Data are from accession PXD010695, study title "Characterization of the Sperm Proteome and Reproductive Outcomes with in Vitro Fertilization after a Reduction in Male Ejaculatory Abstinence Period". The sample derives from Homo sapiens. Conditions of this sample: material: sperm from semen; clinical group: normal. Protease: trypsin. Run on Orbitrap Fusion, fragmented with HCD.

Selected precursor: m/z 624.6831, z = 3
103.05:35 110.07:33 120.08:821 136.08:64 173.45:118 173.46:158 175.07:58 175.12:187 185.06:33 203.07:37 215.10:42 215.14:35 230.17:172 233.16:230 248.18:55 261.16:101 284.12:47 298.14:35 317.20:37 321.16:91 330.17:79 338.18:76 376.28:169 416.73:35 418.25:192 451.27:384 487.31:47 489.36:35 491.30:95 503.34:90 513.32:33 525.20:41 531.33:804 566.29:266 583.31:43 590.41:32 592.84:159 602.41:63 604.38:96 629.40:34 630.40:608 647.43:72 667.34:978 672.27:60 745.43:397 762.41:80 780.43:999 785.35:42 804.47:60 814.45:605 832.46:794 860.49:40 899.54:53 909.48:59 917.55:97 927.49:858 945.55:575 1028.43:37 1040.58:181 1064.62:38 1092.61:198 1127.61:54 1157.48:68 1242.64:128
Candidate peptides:
  (+229.16)-STLVN(+0.98)SLFLTDLYR (confidence 0.99)
Chemical formula: C83[13C]4H139N18[15N]O26 | Calculated mass: 1871.0243 Da | Precursor mass error: +1.7 ppm | Intensity explained: 87% | Cleavages seen: 13 of 13
Fragment matches: y1 at 175.12, y2 at 338.18, y3 at 451.27, y4 at 566.29, y5 at 667.34, y6 at 780.43, y7 at 927.49, y8 at 1040.58, y9 at 1127.61, y10 at 1242.64, b1 at 317.20, b2 at 418.25, b3 at 531.33, b4 at 630.40, b5 at 745.43, b6 at 832.46, b7 at 945.55, b8 at 1092.61, y2-NH3 at 321.16, y6-H2O at 762.41, y7-H2O at 909.48, b3-H2O at 513.32, b6-H2O at 814.45, a3 at 503.34, a4 at 602.41, a6 at 804.47, a7 at 917.55, a8 at 1064.62, internal N(+0.98)S-CO at 175.07, internal N(+0.98)S-H2O at 185.06, internal N(+0.98)S at 203.07, internal VN(+0.98) at 215.10, internal TL at 215.14, internal LF-CO at 233.16, internal LF at 261.16, internal LTD at 330.17, imm(F) at 120.08, imm(Y) at 136.08, tag ion at 230.17